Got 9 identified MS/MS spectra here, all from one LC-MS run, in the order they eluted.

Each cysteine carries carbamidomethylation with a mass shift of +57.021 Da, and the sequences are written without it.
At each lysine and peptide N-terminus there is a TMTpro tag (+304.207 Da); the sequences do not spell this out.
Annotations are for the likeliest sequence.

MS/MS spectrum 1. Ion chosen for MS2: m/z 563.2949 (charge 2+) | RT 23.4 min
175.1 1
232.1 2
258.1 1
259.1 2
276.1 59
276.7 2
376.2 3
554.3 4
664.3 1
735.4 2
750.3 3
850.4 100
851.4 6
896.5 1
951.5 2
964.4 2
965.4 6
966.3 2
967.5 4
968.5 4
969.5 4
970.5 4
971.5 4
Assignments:
y1	175.1
y4 2+	232.1
y2-H2O	258.1
y2-NH3	259.1
y2	276.1
b1	376.2
precursor-H2O 2+	554.3
b5	664.3
b6	735.4
y8	750.3
b7	850.4
b7 M+1	851.4
b8	951.5
ID: AGSGSADTR, near certain
Bonds covered: 5 of 8
Protein match: Iron(III) dicitrate transport system, periplasmic iron-binding protein FecB (KY5_3421, A0A291Q9R6)
Measured neutral mass: 1124.575 Da

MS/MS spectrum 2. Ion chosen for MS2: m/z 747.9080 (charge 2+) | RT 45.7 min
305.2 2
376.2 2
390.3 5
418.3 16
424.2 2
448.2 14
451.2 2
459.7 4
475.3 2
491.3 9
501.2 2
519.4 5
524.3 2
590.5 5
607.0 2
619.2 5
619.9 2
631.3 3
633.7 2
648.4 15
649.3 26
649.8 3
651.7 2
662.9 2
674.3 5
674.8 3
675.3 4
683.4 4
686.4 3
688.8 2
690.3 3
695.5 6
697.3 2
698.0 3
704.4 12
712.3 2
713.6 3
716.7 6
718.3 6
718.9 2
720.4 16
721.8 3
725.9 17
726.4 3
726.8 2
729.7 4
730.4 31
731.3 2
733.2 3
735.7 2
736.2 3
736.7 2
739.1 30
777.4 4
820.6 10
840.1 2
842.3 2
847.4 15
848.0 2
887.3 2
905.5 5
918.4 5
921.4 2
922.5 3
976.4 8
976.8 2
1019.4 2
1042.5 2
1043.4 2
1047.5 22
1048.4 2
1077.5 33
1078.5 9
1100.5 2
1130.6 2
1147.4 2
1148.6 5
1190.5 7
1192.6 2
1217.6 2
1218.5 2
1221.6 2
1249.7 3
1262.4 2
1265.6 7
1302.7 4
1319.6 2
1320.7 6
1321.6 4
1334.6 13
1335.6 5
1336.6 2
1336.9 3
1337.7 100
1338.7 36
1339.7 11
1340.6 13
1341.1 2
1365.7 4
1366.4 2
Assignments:
a1	390.3
b1	418.3
y4	448.2
a2	491.3
b2	519.4
b3	590.5
y6-NH3	631.3
y6	648.4
b4	718.3
precursor-H2O 2+	739.1
y7	777.4
b5	847.4
y8	905.5
y9	976.4
b7	1047.5
b7 M+1	1048.4
y10	1077.5
y10 M+1	1078.5
b8-H2O	1130.6
b8	1148.6
b9	1249.7
b10-H2O	1302.7
b10	1320.7
b10 M+1	1321.6
ID: LTAQEAETTAR, near certain
Bonds covered: 9 of 10
Protein match: ATPase component BioM of energizing module of biotin ECF transporter (KY5_3920c, A0A291QBJ2)
Measured neutral mass: 1493.801 Da

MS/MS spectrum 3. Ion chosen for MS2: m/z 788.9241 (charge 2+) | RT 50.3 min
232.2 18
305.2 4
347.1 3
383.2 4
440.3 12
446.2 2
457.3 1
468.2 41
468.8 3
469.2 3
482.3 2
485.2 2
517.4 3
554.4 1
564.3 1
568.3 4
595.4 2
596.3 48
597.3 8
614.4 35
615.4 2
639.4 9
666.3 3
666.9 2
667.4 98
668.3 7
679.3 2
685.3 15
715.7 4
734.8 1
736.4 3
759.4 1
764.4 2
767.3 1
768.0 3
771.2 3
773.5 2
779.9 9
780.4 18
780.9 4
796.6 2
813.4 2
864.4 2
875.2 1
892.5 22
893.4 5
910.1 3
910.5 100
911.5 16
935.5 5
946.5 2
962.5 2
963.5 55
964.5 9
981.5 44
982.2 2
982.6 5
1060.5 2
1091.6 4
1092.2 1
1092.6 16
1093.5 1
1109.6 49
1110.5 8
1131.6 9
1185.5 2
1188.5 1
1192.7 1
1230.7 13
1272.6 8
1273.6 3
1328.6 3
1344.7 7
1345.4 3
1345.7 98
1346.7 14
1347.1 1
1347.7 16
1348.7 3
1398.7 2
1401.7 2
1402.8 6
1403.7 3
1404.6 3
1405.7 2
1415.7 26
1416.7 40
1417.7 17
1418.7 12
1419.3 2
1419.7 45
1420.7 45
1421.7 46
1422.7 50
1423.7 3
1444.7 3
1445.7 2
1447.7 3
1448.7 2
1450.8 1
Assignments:
y2	232.2
y3	347.1
a1	440.3
y4	446.2
b1	468.2
a2	568.3
b2	596.3
y6	614.4
y6 M+1	615.4
a3	639.4
b3	667.4
y7	685.3
a4	736.4
precursor-H2O 2+	779.9
y8	813.4
b5	892.5
y9	910.5
y9 M+1	911.5
a6	935.5
b6-NH3	946.5
b6	963.5
y10	981.5
b7	1060.5
y11-H2O	1091.6
y11-NH3	1092.6
y11-NH3 M+1	1093.5
y11	1109.6
y11 M+1	1110.5
b8	1131.6
b9	1230.7
b10-NH3	1328.6
b10	1345.7
b10 M+1	1346.7
b11	1402.8
b11 M+1	1403.7
ID: YQAPQAPAVDGR, near certain
Bonds covered: 11 of 11
Protein match: Secreted subtilisin-like protease (KY5_1732, A0A291Q4P7)
Measured neutral mass: 1575.834 Da

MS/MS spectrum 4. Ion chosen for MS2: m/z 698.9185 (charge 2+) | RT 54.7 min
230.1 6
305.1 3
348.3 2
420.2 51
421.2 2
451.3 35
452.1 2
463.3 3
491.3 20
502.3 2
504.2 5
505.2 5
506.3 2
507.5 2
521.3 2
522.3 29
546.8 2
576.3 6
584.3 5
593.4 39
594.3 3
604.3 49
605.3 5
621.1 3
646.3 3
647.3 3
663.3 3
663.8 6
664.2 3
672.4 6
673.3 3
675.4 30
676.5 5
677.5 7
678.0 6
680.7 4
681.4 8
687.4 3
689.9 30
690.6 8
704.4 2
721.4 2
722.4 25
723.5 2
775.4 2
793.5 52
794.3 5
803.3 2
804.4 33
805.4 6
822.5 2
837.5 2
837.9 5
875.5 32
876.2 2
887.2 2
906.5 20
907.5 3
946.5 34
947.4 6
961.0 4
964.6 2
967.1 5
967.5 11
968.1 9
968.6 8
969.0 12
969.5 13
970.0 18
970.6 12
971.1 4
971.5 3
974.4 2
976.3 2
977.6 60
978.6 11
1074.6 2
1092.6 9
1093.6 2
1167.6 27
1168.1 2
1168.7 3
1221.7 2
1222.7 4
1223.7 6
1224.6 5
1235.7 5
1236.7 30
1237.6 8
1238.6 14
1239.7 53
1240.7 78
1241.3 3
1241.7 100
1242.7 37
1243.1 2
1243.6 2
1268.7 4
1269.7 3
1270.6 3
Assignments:
b1	420.2
b1 M+1	421.2
y1	451.3
y1 M+1	452.1
a2	463.3
b2	491.3
y2	522.3
y3	593.4
y3 M+1	594.3
b3	604.3
b3 M+1	605.3
b4	675.4
b4 M+1	676.5
precursor-H2O 2+	689.9
y4-H2O	704.4
y4	722.4
y4 M+1	723.5
y5	793.5
y5 M+1	794.3
b5	804.4
b5 M+1	805.4
b6	875.5
y6	906.5
y6 M+1	907.5
b7	946.5
b7 M+1	947.4
y7	977.6
y7 M+1	978.6
ID: DAIAEAAK, near certain
Bonds covered: 7 of 7
Protein match: K(+)-insensitive pyrophosphate-energized proton pump (hppA, A0A291QC56)
Measured neutral mass: 1395.822 Da

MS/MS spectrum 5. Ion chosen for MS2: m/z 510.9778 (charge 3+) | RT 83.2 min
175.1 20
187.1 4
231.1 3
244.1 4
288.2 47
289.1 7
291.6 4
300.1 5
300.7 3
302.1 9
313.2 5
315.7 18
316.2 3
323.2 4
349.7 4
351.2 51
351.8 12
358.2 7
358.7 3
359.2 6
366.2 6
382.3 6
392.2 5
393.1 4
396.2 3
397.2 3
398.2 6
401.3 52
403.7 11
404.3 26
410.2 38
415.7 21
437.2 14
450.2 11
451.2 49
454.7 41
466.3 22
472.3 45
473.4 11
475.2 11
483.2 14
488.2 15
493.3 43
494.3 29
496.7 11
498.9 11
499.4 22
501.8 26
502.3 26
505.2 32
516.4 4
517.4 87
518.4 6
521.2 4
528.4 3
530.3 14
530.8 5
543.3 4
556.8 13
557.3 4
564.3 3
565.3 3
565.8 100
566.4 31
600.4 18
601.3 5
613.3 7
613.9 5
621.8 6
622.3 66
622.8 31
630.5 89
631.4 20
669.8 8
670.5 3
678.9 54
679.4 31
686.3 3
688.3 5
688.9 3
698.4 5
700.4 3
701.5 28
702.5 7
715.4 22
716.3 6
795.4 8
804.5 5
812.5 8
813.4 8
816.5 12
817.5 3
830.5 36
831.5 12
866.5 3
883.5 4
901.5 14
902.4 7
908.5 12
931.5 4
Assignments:
y1	175.1
y2	288.2
y5 2+	300.7
y6 2+	358.2
y3	401.3
b1	404.3
y7 2+	415.7
y8 2+	451.2
b6 2+	466.3
y4	472.3
y4 M+1	473.4
y9-H2O 2+	498.9
precursor-H2O 3+	505.2
b2	517.4
b2 M+1	518.4
b7 2+	530.3
b8-H2O 2+	556.8
y10 2+	564.3
b8 2+	565.8
y5	600.4
y5 M+1	601.3
b9 2+	622.3
b3	630.5
b3 M+1	631.4
b10 2+	678.9
b4	701.5
b4 M+1	702.5
y6	715.4
y6 M+1	716.3
b5	816.5
b5 M+1	817.5
y7	830.5
y7 M+1	831.5
y8	901.5
y8 M+1	902.4
b6	931.5
ID: VLLADDQALLR, near certain
Bonds covered: 10 of 10
Measured neutral mass: 1529.912 Da

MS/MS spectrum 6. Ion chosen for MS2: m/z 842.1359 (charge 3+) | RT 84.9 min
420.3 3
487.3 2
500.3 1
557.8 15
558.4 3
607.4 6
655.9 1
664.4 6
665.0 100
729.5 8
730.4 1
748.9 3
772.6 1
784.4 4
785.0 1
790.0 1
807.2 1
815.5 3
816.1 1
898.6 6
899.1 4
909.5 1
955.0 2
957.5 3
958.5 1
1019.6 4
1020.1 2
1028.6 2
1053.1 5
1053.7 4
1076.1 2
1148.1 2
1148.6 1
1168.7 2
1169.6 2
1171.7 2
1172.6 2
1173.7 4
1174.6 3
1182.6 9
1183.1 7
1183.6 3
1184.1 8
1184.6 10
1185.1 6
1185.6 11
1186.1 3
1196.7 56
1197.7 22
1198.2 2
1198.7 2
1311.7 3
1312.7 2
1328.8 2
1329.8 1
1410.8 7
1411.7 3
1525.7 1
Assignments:
b1	420.3
y4	487.3
b4 2+	557.8
b5 2+	607.4
b6 2+	665.0
y6	729.5
y6 M+1	730.4
b8 2+	748.9
b9 2+	784.4
b11 2+	898.6
y8	957.5
y8 M+1	958.5
b13 2+	1019.6
y9	1028.6
y16 2+	1053.1
b14 2+	1076.1
a5	1185.6
y11	1196.7
y11 M+1	1197.7
y13	1410.8
y13 M+1	1411.7
ID: DFKDVDPAALDLELAQR, near certain
Bonds covered: 9 of 16
Protein match: TldE/PmbA family protein, Actinobacterial subgroup (KY5_1722, A0A291Q4N7)
Measured neutral mass: 2523.386 Da

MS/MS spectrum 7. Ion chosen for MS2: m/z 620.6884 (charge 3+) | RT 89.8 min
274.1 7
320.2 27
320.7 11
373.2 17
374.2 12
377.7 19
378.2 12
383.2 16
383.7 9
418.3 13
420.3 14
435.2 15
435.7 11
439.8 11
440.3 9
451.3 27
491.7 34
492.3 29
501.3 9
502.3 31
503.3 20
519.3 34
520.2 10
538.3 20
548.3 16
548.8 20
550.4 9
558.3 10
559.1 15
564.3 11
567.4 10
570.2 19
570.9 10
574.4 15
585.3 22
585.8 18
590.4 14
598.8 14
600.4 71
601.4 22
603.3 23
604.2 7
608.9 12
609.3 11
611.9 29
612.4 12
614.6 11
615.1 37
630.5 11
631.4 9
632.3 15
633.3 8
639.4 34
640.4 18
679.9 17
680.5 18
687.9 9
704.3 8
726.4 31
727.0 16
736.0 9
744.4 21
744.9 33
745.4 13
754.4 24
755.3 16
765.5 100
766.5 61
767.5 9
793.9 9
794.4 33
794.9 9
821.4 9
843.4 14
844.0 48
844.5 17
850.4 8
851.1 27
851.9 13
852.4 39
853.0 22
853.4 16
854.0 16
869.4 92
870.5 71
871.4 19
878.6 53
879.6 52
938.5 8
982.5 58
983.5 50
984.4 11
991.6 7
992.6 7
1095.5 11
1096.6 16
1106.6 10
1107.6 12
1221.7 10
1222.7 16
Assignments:
y2	274.1
y3	373.2
y6 2+	377.7
b1	418.3
y7 2+	435.2
y8 2+	491.7
y4	502.3
b2	519.3
b2 M+1	520.2
y9 2+	548.8
a3	590.4
b3-H2O	600.4
b3-H2O M+1	601.4
precursor-H2O 3+	615.1
y5	639.4
y5 M+1	640.4
b9 2+	679.9
b10 2+	744.4
y6	754.4
b4	765.5
b4 M+1	766.5
b11 2+	794.4
b12 2+	844.0
y7	869.4
b5	878.6
y8	982.5
b6	991.6
y9	1095.5
b8	1221.7
ID: ITVFLLDDHEVVR, near certain
Bonds covered: 11 of 12
Protein match: Response regulator transcription factor (J4032_00490, A0ABY3WC91)
Measured neutral mass: 1859.043 Da

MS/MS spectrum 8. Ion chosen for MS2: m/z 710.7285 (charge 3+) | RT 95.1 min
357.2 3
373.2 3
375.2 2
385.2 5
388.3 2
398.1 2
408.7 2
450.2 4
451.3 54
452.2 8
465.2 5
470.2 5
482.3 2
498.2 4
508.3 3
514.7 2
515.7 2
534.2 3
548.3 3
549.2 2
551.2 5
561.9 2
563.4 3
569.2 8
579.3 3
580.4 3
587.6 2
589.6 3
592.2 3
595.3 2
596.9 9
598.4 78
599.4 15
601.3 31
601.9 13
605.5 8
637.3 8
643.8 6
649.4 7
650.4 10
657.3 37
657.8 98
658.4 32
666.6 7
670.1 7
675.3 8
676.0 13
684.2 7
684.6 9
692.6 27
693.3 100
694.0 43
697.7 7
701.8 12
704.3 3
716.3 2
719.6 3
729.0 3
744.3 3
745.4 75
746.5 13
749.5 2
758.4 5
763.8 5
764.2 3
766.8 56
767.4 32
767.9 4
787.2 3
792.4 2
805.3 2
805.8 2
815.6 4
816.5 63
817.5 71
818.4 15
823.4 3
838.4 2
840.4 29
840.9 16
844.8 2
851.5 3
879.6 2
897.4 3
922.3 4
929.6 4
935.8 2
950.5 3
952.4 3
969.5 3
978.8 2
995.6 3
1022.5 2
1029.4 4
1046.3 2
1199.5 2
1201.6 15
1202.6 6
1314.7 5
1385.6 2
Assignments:
y1	451.3
y1 M+1	452.2
y2-H2O	580.4
y2	598.4
y2 M+1	599.4
b9 2+	601.3
y9 2+	657.3
b11-H2O 2+	684.6
b11 2+	693.3
b4	704.3
y3	745.4
y3 M+1	746.5
b12 2+	766.8
y4	816.5
b5	817.5
b5 M+1	818.4
b13 2+	840.4
y5	929.6
b9	1201.6
b9 M+1	1202.6
b10	1314.7
b11	1385.6
ID: NLGDLPDDGIAFFK, near certain
Bonds covered: 7 of 13
Protein match: Ferric nitrobindin-like protein (KY5_3785c, A0A291QBG2)
Measured neutral mass: 2129.164 Da

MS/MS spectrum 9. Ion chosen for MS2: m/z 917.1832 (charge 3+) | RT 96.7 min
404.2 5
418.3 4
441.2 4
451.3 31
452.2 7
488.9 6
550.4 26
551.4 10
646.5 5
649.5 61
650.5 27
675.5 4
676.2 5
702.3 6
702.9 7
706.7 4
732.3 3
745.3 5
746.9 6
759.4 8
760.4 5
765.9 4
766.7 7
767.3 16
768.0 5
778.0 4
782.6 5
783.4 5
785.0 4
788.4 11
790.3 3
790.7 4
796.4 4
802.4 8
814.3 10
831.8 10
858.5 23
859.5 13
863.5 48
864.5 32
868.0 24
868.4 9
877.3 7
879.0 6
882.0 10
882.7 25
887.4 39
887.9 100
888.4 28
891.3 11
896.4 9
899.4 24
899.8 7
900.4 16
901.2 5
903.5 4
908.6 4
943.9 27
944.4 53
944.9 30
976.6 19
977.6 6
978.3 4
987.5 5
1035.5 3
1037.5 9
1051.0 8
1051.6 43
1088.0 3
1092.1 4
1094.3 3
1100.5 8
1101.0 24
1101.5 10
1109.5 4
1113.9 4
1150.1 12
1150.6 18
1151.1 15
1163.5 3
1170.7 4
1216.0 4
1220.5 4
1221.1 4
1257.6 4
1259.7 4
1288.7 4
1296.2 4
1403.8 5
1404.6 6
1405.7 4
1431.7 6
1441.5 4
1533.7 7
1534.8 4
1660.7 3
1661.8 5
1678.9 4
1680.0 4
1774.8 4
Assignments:
b1	418.3
y1	451.3
y1 M+1	452.2
y2	550.4
y2 M+1	551.4
b3	646.5
y3	649.5
y3 M+1	650.5
b10 2+	702.3
b4	759.4
b4 M+1	760.4
y11 2+ or b11 2+	767.3
b5	858.5
b5 M+1	859.5
y5	863.5
y5 M+1	864.5
y13 2+	882.0
b13 2+	887.9
b14 2+	944.4
y6	976.6
y6 M+1	977.6
b17 2+	1101.0
b18 2+	1150.6
b10	1403.8
ID: IEVLVEDDDAEQLIDVVVK, near certain
Bonds covered: 11 of 18
Measured neutral mass: 2748.528 Da

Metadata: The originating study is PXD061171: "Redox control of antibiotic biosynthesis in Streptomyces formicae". The sample originates from Streptomyces formicae. Recorded for this sample: material: whole-cell biomass; medium: SFM agar; time: 5 days growth. Digest: trypsin. Which instrument and fragmentation? Orbitrap Eclipse and CID. Fragment tolerance: 0.5 m/z.